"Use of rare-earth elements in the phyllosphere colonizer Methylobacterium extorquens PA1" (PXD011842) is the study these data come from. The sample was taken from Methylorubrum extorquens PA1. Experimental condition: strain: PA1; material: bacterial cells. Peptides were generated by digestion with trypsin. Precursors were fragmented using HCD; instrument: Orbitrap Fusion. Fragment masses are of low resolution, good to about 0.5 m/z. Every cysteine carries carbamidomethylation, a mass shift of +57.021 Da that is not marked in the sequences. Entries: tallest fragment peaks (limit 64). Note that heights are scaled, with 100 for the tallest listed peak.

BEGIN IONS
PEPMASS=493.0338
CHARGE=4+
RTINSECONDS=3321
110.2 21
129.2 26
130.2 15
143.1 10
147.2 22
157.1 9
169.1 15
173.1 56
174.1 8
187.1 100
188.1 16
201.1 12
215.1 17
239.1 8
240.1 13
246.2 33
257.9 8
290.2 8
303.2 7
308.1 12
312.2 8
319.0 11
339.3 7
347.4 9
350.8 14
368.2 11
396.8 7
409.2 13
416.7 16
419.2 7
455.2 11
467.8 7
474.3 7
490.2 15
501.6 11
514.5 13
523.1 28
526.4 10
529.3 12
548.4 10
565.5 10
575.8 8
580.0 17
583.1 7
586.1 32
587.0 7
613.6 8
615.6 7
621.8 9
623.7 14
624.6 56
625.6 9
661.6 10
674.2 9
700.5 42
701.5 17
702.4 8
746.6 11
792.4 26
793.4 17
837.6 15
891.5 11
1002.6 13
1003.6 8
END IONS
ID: TLGLHTVPVTLHPEVEVK [firm, 99%]
Modifications: none
Monoisotopic mass: 1968.1044 Da
Precursor error: +0.9 ppm
Matched intensity: 45%
Backbone bonds with an ion: 9 of 17
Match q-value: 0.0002
Protein: Large ribosomal subunit protein bL9 (rplI, A9W8G1)
Residues: 122-139
Species: Methylorubrum extorquens
Peak annotations: 187.1 (a(2)), 624.6 (y(11)++), 700.5 (y(6)), 246.2 (y(2)), 586.1 (y(16)+++), 129.2 (y(1)-H2O), 147.2 (y(1)), 110.2 (imm H), 215.1 (b(2)), 701.5 (y(6) isotope), 837.6 (y(7)), 350.8 (y(6)++), 501.6 (b(10)-H2O++), 526.4 (y(9)++), 674.2 (y(12)++), 312.2 (b(6)++), 474.3 (y(4)), 615.6 (y(11)-H2O++), 419.2 (y(7)++)